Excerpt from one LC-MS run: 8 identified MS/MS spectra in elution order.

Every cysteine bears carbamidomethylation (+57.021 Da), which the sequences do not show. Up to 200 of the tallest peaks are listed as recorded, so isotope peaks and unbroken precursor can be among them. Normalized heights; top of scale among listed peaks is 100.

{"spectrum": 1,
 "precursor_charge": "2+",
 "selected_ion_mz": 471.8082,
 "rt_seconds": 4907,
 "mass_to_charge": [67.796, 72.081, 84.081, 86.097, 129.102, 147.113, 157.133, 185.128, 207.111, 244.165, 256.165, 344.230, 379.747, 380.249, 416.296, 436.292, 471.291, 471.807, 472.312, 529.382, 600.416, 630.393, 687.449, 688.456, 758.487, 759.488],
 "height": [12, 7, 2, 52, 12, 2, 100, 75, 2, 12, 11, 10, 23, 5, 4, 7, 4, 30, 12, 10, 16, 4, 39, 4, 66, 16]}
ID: ALASALLRK
Assignment confidence: 99%
Elemental formula: C42H79N13O11 | Calculated monoisotopic mass: 941.6022 Da | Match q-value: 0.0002 | Organism: Pseudomonas putida | Precursor neutral mass: 941.602 Da
Fragment matches: 147.113 = y1, 416.296 = y3, 529.382 = y4, 600.416 = y5, 687.449 = y6, 344.230 = y6(2+), 758.487 = y7, 379.747 = y7(2+), 436.292 = y8(2+), 185.128 = b2, 256.165 = b3, 129.102 = y1-H2O, 157.133 = a2, 471.807 = p(2+), 84.081 = immonium K-NH3, 86.097 = immonium L/I, 380.249 = y7(2+)+i, 472.312 = p(2+)+i, 688.456 = y6+i, 759.488 = y7+i

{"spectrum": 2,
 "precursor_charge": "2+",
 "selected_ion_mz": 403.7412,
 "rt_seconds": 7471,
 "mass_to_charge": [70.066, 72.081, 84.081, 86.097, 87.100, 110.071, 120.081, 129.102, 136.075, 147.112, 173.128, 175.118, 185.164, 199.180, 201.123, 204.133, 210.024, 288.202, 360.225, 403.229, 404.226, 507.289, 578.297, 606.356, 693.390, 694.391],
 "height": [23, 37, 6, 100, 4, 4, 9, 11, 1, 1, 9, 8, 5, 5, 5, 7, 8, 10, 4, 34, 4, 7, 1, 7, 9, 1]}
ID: LSVFGVGK
Assignment confidence: 99%
Elemental formula: C38H63N9O10 | Calculated monoisotopic mass: 805.4698 Da | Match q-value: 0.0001 | Organism: Pseudomonas putida | Precursor neutral mass: 805.468 Da
Fragment matches: 147.112 = y1, 204.133 = y2, 360.225 = y4, 507.289 = y5, 606.356 = y6, 693.390 = y7, 201.123 = b2, 129.102 = y1-H2O, 173.128 = a2, 72.081 = immonium V, 84.081 = immonium K-NH3, 86.097 = immonium L/I, 120.081 = immonium F, 87.100 = immonium L/I+i, 694.391 = y7+i

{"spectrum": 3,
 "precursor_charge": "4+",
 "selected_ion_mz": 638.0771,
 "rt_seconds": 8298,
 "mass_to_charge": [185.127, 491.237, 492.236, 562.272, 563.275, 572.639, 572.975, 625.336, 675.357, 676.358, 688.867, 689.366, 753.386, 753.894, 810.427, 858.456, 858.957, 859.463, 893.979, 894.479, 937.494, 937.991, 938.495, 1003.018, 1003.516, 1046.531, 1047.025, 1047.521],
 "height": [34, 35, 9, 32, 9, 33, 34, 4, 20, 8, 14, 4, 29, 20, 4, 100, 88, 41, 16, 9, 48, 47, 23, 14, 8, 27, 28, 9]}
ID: LALCSMSAPIEQEDRHQVIVPR
Assignment confidence: 90%
Elemental formula: C108H181N33O34S2 | Calculated monoisotopic mass: 2548.2890 Da | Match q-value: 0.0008 | Organism: Pseudomonas putida | Precursor neutral mass: 2548.279 Da
Fragment matches: 688.867 = y11(2+), 753.386 = y12(2+), 858.456 = y14(2+), 572.639 = y14(3+), 893.979 = y15(2+), 937.494 = y16(2+), 625.336 = y16(3+), 1003.018 = y17(2+), 1046.531 = y18(2+), 185.127 = b2, 572.975 = y14(3+)+i, 689.366 = y11(2+)+i, 753.894 = y12(2+)+i, 858.957 = y14(2+)+i, 859.463 = y14(2+)+2i, 894.479 = y15(2+)+i, 937.991 = y16(2+)+i, 938.495 = y16(2+)+2i, 1003.516 = y17(2+)+i, 1047.025 = y18(2+)+i, 1047.521 = y18(2+)+2i

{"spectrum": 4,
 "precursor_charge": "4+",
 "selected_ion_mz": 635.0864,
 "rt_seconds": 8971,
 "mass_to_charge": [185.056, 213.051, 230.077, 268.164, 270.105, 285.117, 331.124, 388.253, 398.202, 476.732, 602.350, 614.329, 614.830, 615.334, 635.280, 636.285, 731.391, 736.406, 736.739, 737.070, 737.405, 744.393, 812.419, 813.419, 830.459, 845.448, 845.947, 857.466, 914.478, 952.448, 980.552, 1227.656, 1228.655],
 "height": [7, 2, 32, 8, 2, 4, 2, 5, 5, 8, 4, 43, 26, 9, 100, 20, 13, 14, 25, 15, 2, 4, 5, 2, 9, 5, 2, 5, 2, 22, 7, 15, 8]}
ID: DNTPAVIHYSIVPGDKVEVDVAAK
Assignment confidence: 90%
Elemental formula: C113H181N29O37 | Calculated monoisotopic mass: 2536.3173 Da | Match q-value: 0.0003 | Organism: Pseudomonas putida | Precursor neutral mass: 2536.316 Da
Fragment matches: 388.253 = y4, 602.350 = y6, 731.391 = y7, 830.459 = y8, 1227.656 = y12, 614.329 = y12(2+), 845.448 = y16(2+), 736.406 = y21(3+), 230.077 = b2, 331.124 = b3, 213.051 = b2-NH3, 268.164 = internal-PAV, 398.202 = internal-PGDK, 614.830 = y12(2+)+i, 615.334 = y12(2+)+2i, 736.739 = y21(3+)+i, 737.070 = y21(3+)+2i, 737.405 = y21(3+)+3i, 845.947 = y16(2+)+i, 1228.655 = y12+i

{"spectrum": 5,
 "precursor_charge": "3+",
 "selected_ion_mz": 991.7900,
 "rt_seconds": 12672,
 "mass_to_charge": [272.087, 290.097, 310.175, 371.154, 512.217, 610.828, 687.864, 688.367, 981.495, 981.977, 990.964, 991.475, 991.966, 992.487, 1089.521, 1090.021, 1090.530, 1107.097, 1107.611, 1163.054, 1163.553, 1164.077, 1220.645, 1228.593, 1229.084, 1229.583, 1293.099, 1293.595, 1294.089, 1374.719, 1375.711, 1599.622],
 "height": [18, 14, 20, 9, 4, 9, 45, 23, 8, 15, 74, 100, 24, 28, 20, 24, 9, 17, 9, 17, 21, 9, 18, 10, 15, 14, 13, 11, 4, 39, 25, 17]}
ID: SDSVEMFTDGACKGNPGPGGWGVLMIYK
Assignment confidence: 90%
Elemental formula: C130H197N33O41S3 | Calculated monoisotopic mass: 2972.3507 Da | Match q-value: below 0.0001 | Organism: Pseudomonas putida | Precursor neutral mass: 2972.348 Da
Fragment matches: 310.175 = y2, 1220.645 = y11, 610.828 = y11(2+), 1374.719 = y13, 687.864 = y13(2+), 981.495 = y19(2+), 1089.521 = y21(2+), 1163.054 = y22(2+), 1293.099 = y24(2+), 290.097 = b3, 1599.622 = b15, 272.087 = b3-H2O, 371.154 = b4-H2O, 688.367 = y13(2+)+i, 1090.021 = y21(2+)+i, 1090.530 = y21(2+)+2i, 1163.553 = y22(2+)+i, 1293.595 = y24(2+)+i, 1294.089 = y24(2+)+2i, 1375.711 = y13+i

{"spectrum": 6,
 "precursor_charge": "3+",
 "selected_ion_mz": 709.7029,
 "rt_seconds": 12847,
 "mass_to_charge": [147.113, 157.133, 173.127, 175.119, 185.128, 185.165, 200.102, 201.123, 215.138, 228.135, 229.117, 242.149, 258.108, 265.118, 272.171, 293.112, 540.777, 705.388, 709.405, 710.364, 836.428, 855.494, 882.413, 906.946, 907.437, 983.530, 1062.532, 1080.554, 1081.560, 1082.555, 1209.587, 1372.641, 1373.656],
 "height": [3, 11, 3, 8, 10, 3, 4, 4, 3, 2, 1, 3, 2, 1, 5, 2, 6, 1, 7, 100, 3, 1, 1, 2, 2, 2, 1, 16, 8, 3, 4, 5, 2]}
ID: ALIQESIYEPFMAEVMKK
Assignment confidence: 90%
Elemental formula: C97H155N21O28S2 | Calculated monoisotopic mass: 2126.0792 Da | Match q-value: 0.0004 | Organism: Pseudomonas putida | Precursor neutral mass: 2126.087 Da
Fragment matches: 147.113 = y1, 705.388 = y6, 836.428 = y7, 1080.554 = y9, 540.777 = y9(2+), 1209.587 = y10, 1372.641 = y11, 185.128 = b2, 1062.532 = y9-H2O, 157.133 = a2, 173.127 = internal-SI-CO, 201.123 = internal-SI, 229.117 = internal-EV, 242.149 = internal-IQ, 293.112 = internal-YE, 1081.560 = y9+i, 1082.555 = y9+2i

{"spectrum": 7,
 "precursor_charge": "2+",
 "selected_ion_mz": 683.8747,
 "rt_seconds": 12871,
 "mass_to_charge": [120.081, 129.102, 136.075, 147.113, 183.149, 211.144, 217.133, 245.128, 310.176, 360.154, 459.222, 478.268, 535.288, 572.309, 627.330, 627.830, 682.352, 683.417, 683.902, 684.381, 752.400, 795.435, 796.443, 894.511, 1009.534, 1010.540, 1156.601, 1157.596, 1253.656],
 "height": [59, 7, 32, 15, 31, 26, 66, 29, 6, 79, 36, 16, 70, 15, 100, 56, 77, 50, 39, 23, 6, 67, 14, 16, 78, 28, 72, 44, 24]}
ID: IPFDVLFGPAYK
Assignment confidence: 99%
Elemental formula: C69H99N13O16 | Calculated monoisotopic mass: 1365.7333 Da | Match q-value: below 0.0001 | Organism: Pseudomonas putida | Precursor neutral mass: 1365.735 Da
Fragment matches: 147.113 = y1, 310.176 = y2, 478.268 = y4, 535.288 = y5, 795.435 = y7, 894.511 = y8, 1009.534 = y9, 1156.601 = y10, 1253.656 = y11, 627.330 = y11(2+), 211.144 = b2, 572.309 = b5, 129.102 = y1-H2O, 183.149 = a2, 217.133 = internal-PF-CO, 245.128 = internal-PF, 360.154 = internal-PFD, 459.222 = internal-PFDV, 120.081 = immonium F, 136.075 = immonium Y, 627.830 = y11(2+)+i, 796.443 = y7+i, 1010.540 = y9+i, 1157.596 = y10+i

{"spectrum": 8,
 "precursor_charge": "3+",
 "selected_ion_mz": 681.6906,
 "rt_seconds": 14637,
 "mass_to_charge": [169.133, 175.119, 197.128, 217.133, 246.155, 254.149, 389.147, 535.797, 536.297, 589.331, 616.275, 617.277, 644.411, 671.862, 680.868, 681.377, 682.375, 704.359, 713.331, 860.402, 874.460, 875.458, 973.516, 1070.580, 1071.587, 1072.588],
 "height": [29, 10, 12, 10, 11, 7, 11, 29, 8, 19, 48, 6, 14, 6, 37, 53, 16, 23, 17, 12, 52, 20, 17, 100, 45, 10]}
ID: CLDINPFLPVGIDLTEAR
Assignment confidence: 99%
Elemental formula: C91H147N23O28S | Calculated monoisotopic mass: 2042.0507 Da | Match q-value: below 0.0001 | Organism: Pseudomonas putida | Precursor neutral mass: 2042.050 Da
Fragment matches: 175.119 = y1, 246.155 = y2, 589.331 = y5, 704.359 = y6, 874.460 = y8, 973.516 = y9, 1070.580 = y10, 535.797 = y10(2+), 389.147 = b3, 616.275 = b5, 713.331 = b6, 860.402 = b7, 169.133 = internal-PV-CO, 197.128 = internal-PV, 254.149 = internal-PVG, 536.297 = y10(2+)+i, 617.277 = b5+i, 875.458 = y8+i, 1071.587 = y10+i, 1072.588 = y10+2i

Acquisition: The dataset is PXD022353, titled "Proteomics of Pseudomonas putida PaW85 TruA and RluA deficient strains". The analysed material came from Pseudomonas putida KT2440. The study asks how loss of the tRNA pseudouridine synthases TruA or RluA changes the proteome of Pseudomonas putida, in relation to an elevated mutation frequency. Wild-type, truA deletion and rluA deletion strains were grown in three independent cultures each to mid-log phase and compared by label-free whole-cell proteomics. Conditions of this sample: strain: PaW85 (KT2440 isogenic); material: whole cells; genotype: wild type; medium: M9 glucose + casamino acids; time: mid-log phase. Cleavage enzyme: trypsin. Measurements were performed with LTQ Orbitrap XL as the instrument.